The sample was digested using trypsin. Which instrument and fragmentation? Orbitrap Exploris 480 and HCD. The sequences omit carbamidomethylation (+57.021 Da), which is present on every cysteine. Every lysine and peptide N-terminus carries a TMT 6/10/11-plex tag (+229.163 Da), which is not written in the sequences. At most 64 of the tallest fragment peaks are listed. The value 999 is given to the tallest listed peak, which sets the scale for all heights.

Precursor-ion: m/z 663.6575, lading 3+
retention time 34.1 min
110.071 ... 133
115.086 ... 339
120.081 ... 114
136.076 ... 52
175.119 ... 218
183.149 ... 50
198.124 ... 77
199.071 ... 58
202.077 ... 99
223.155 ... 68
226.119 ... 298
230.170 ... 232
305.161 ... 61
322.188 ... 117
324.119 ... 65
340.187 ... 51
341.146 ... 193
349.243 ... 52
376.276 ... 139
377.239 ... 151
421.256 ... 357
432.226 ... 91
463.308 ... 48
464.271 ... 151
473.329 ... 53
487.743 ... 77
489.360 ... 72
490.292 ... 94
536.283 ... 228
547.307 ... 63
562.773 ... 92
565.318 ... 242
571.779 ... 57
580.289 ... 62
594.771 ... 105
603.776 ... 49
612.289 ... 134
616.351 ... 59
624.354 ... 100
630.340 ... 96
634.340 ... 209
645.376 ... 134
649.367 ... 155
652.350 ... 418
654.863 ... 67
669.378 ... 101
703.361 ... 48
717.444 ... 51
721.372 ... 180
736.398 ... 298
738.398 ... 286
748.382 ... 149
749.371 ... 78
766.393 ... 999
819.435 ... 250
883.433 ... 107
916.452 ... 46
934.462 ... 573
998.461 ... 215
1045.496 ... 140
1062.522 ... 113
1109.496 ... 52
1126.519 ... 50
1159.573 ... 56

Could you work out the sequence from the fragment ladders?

The precursor, m/z 663.6575 with charge state 3+, has neutral mass 1987.951 Da.

y series | from C-terminus | start H2O + H+ (19.018):
y1 175.119: +156.101 = R
y2 322.188: +147.069 = F
y3 421.256: +99.068 = V
y4 536.283: +115.027 = D
y5 649.367: +113.084 = L/I
y6 736.398: +87.031 = S
y7 883.433: +147.035 = M(+15.99)
y8 998.461: +115.028 = D
y9 1126.519: +128.058 = Q
The last y ion falls 862.44 short of MH+, which corresponds to a stretch of undetermined residues

The b ions, taken from the N-terminus, build up from a proton (1.007):
b1 377.239: +376.232 = F with the terminal +229.16
b2 464.271: +87.032 = S
b3 565.318: +101.047 = T
b4 652.350: +87.032 = S
b5 766.393: +114.043 = N

Given the precursor mass, the b ion at 766.393 and the y ion at 1126.519 break bonds that are 97.05 apart: P

The matching peptide is FSTSNPQDM(ox)SLDVFR; 1987.951 Da is its calculated mass. The ladders do not distinguish L from I.

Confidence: secure, 99%
Marked peaks: 175.12 = y1 | 322.19 = y2 | 421.26 = y3 | 536.28 = y4 | 649.37 = y5 | 736.40 = y6 | 883.43 = y7 | 998.46 = y8 | 1126.52 = y9 | 612.29 = y10(2+) | 377.24 = b1 | 464.27 = b2 | 565.32 = b3 | 652.35 = b4 | 766.39 = b5 | 305.16 = y2-NH3 | 819.44 = y7-CH4SO | 934.46 = y8-CH4SO | 1062.52 = y9-CH4SO | 1109.50 = y9-NH3 | 1159.57 = y10-CH4SO | 580.29 = y10-CH4SO(2+) | 603.78 = y10-NH3(2+) | 547.31 = b3-H2O | 634.34 = b4-H2O | 748.38 = b5-H2O | 749.37 = b5-NH3 | 349.24 = a1 | 624.35 = a4 | 738.40 = a5 | 198.12 = internal PQ-CO | 226.12 = internal PQ | 341.15 = internal PQD | 120.08 = immonium F | 230.17 = intact tag